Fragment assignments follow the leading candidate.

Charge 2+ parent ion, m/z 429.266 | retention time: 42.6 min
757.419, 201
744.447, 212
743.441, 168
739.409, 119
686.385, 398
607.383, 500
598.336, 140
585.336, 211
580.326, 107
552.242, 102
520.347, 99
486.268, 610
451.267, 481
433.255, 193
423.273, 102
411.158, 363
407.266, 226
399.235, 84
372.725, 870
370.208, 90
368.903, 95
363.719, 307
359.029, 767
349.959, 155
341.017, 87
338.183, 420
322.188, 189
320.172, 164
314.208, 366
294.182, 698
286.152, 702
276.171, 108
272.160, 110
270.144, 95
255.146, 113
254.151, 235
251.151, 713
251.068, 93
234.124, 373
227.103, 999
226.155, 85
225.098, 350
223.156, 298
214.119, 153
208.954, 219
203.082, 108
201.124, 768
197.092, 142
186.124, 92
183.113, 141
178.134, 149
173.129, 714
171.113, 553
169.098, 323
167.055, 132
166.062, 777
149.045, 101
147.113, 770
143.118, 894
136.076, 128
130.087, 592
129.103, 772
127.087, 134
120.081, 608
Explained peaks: y1 147.113; y2 294.182; y3 407.266; y4 520.347; y5 607.383; y6 744.447; y6++ 372.725; b2 251.151; b3 338.183; b4 451.267; y1-H2O 129.103; y1-NH3 130.087; y2-H2O 276.171; y6-H2O++ 363.719; b3-H2O 320.172; b4-H2O 433.255; a2 223.156; a4 423.273; internal SIL 314.208; imm F 120.081
Peptide: IHSILFK [99%]
Mods: none | Chemical formula: C42H68N10O9 | Calculated mass: 856.5171 Da | Matched intensity: 40% | Bonds covered: 6 of 6 | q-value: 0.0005 | Neutral mass: 856.517 Da

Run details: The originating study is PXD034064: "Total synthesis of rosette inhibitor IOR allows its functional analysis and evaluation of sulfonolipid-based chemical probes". The protease here was trypsin.